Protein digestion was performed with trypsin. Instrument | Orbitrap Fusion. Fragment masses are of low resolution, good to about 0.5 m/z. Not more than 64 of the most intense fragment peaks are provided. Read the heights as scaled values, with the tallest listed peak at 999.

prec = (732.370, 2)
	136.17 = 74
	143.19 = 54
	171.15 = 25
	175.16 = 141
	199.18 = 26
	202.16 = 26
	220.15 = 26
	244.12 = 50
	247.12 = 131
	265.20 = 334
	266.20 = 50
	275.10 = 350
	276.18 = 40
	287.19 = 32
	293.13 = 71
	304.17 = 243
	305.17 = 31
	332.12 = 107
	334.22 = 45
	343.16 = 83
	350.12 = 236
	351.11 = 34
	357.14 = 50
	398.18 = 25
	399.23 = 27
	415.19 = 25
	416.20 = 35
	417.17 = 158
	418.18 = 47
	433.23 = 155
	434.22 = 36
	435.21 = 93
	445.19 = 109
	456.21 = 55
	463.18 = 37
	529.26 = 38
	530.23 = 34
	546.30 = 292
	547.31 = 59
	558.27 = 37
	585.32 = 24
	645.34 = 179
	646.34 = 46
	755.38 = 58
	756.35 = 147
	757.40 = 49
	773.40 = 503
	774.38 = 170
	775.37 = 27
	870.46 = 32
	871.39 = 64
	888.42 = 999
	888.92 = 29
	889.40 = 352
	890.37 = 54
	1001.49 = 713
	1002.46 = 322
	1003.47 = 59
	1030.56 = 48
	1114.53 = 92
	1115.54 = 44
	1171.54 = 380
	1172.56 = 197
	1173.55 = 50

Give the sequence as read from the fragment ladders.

Precursor (2+) at m/z 732.370: neutral mass 1462.725 Da.

y fragments, read from the C-terminus, starting with one water and one proton (19.018):
y1 175.16: +156.14 = R
y2 304.17: +129.01 = E
y3 433.23: +129.06 = E
y4 546.30: +113.07 = L/I
y5 645.34: +99.04 = V
y6 773.40: +128.06 = K/Q
y7 888.42: +115.02 = D
y8 1001.49: +113.07 = L/I
y9 1114.53: +113.04 = L/I
y10 1171.54: +57.01 = G
Last y -> MH+ (whole peptide): 292.19 = a gap that could be E + Y

b ladder (N-terminus first), start = proton (1.007):
b2 293.13: +292.12 = a gap that could be E + Y
b3 350.12: +56.99 = G
b4 463.18: +113.06 = L/I

These singly charged ions give only part of the sequence: [292.12 Da]GLLD(K/Q)VLEER. I and L are not distinguished.

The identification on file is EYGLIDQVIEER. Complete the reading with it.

EY accounts for the 292.12 gap (calc. 292.106).
Whole peptide: calculated 1462.730 Da, measured 1462.725.

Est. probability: 0.99
Marked peaks: y(1) +R at 175.16, y(2) +E at 304.17, y(3) +E at 433.23, y(4) +I at 546.30, y(5) +V at 645.34, y(6) +Q at 773.40, y(7) +D at 888.42, y(8) +I at 1001.49, y(9) +L at 1114.53, y(10) +G at 1171.54, b(2) +EY at 293.13, b(3) +G at 350.12, b(4) +L at 463.18, y(2)-17 at 287.19, y(3)-18 at 415.19, y(3)-17 at 416.20, y(4)-17 at 529.26, y(6)-18 at 755.38, y(6)-17 at 756.35, y(7)-18 at 870.46, y(7)-17 at 871.39, b(2)-18 at 275.10, b(3)-18 at 332.12, b(4)-18 at 445.19, b(5)-18 at 558.27, a(2) at 265.20, a(4) at 435.21, Imm-Y at 136.17, b(3) 13C at 351.11, y(3) 13C at 434.22, y(4) 13C at 547.31, y(5) 13C at 646.34, y(6)-17 13C at 757.40, y(6) 13C at 774.38, y(8) 13C at 1002.46, y(9) 13C at 1115.54, y(10) 13C at 1172.56